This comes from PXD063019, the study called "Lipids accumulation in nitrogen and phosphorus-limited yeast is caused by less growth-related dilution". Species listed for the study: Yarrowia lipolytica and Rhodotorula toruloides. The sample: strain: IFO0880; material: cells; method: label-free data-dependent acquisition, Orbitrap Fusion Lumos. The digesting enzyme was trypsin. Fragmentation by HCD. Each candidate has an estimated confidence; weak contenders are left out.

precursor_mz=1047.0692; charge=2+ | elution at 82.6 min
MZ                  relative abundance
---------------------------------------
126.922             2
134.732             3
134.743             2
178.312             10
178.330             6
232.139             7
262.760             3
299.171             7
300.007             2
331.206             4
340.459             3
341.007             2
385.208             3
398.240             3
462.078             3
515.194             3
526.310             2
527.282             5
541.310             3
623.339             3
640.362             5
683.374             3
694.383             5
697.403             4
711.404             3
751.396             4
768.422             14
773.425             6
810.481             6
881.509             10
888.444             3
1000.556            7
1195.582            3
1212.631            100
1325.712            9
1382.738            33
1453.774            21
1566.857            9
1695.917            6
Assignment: ALNVELAGLPDQVSNQLVGR
Probability correct: 99%
Not ruled out: -
Chemical formula: C90H153N27O30; Monoisotopic mass: 2092.1277 Da; Intensity explained: 80%; Backbone bonds with an ion: 11 of 19; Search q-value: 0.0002; Stretches of unproven order: A1-N3, P10-D11, Q12-V13, S14-L17, G19-R20
Fragment annotation:
* 1212.631 = y11
* 1382.738 = y13
* 1453.774 = y14
* 768.422 = b8
* 881.509 = b9
* 1566.857 = y15
* 1325.712 = y12
* 1000.556 = y9
* 232.139 = y2
* 299.171 = b3
* 1695.917 = y16
* 773.425 = y7
* 527.282 = b5
* 640.362 = b6
* 694.383 = b7-17
* 751.396 = b8-17
* 331.206 = y3
* 398.240 = b4
* 623.339 = b6-17
* 711.404 = b7